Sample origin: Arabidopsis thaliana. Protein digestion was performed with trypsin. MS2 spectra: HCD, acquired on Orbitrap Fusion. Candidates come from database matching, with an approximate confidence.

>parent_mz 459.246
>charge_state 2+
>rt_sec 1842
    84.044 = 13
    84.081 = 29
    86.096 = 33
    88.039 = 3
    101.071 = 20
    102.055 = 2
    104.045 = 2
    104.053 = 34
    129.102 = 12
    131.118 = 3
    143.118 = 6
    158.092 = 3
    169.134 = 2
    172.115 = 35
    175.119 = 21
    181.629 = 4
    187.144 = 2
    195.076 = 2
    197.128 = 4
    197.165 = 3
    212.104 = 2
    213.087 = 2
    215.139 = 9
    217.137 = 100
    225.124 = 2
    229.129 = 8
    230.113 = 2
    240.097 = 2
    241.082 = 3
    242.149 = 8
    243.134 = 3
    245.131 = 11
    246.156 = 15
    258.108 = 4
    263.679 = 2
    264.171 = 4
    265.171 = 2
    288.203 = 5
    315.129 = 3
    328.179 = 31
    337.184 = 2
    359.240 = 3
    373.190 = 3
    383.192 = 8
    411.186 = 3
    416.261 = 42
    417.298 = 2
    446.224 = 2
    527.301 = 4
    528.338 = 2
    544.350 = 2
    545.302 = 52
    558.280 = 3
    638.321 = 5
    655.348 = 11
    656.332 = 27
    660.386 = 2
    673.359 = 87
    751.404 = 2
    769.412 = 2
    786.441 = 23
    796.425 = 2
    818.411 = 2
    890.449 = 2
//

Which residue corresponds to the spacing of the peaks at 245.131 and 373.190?
The step is 128.059; glutamine (Q) has residue mass 128.059 and matches it.

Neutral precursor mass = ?
Take the m/z, subtract 1.00728, multiply what remains by 2, and you get 916.477 Da.

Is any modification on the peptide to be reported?
Modifications to report: none.

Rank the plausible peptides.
{"MLQEGIAR": 0.99}

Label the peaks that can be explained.
84.044  imm. E-H2O
86.096  imm. L/I
101.071  imm. Q
102.055  imm. E
104.053  imm. M
158.092  y1-NH3
175.119  y1
217.137  a2
229.129  y2-NH3
230.113  internal QE-CO
240.097  internal QE-H2O
242.149  internal LQ
245.131  b2
246.156  y2
258.108  internal QE
315.129  internal QEG
328.179  y6-H2O 2+
337.184  y6 2+
359.240  y3
373.190  b3
416.261  y4
545.302  y5
655.348  y6-H2O
656.332  y6-NH3
673.359  y6
769.412  y7-NH3
786.441  y7

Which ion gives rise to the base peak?
The peak at m/z 217.137 comes from a2, that is, the first 2 residues (ML), charge 1+, minus CO.

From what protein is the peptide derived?
Ribonuclease TUDOR 1 (TSN1, Q8VZG7), residues 927 to 934 (not unique: other genes encoding it, 4).